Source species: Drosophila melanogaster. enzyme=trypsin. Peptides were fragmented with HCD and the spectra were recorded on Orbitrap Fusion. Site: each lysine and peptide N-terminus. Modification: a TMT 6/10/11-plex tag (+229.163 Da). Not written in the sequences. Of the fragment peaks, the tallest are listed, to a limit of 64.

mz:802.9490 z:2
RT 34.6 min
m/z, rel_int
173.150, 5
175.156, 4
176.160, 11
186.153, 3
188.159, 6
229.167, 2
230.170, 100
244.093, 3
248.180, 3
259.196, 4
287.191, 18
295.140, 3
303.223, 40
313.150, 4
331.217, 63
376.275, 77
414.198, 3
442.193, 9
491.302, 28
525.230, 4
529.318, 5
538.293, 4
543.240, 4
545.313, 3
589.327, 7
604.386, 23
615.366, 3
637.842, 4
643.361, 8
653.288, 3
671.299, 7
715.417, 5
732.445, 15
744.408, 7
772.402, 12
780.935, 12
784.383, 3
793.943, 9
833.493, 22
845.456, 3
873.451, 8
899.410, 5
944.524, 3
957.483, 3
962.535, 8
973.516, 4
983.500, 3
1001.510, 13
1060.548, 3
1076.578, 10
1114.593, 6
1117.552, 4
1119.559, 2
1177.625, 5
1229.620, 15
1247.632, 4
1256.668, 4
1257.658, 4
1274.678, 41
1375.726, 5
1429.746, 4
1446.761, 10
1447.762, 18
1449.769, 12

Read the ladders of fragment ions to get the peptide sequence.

Precursor m/z = 802.9490, charge = 2+, neutral mass = 1603.883 Da.

y series (read from the C-terminus; start 19.018, water plus a proton):
y1 376.275: +357.257 = K(+229.16)
y2 491.302: +115.027 = D
y3 604.386: +113.084 = L/I
y4 732.445: +128.059 = Q
y5 833.493: +101.048 = T
y6 962.535: +129.042 = E
y7 1076.578: +114.043 = N
y8 1177.625: +101.047 = T
y9 1274.678: +97.053 = P
MH+ - last y ion: 330.21 = T with the terminal +229.16

b ladder as read from the N-terminus, with a proton (1.007) as the base:
b1 331.217: +330.210 = T with the terminal +229.16
b3 529.318: +198.101 = a gap that may be P + T (this step gives no order)
b4 643.361: +114.043 = N
b5 772.402: +129.041 = E
b6 873.451: +101.049 = T
b7 1001.510: +128.059 = Q
b8 1114.593: +113.083 = L/I
b9 1229.620: +115.027 = D
Between the last b ion and the whole peptide (MH+ - H2O): 357.26 = K(+229.16)

With a calculated mass of 1603.882 Da, TPTNETQIDK is the matched peptide. The mass differences alone cannot distinguish L from I.

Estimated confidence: very strong
Matched peaks:
m/z 230.17: cleaved tag
m/z 376.28: y1
m/z 331.22: b1
m/z 1274.68: y9
m/z 303.22: a1
m/z 491.30: y2
m/z 604.39: y3
m/z 833.49: y5
m/z 1229.62: b9
m/z 732.45: y4
m/z 1001.51: b7
m/z 772.40: b5
m/z 1076.58: y7
m/z 793.94: parent-H2O++
m/z 442.19: int PTNE
m/z 873.45: b6
m/z 643.36: b4
m/z 962.54: y6
m/z 671.30: int PTNETQ
m/z 744.41: a5
m/z 1114.59: b8
m/z 1177.63: y8
m/z 529.32: b3
m/z 715.42: y4-NH3
m/z 313.15: int PTN
m/z 543.24: int PTNET
m/z 973.52: a7
m/z 1257.66: y9-NH3
m/z 637.84: y9++
m/z 1256.67: y9-H2O
m/z 944.52: y6-H2O
m/z 295.14: int PTN-H2O
m/z 244.09: int NE
m/z 845.46: a6
m/z 615.37: a4
m/z 983.50: b7-H2O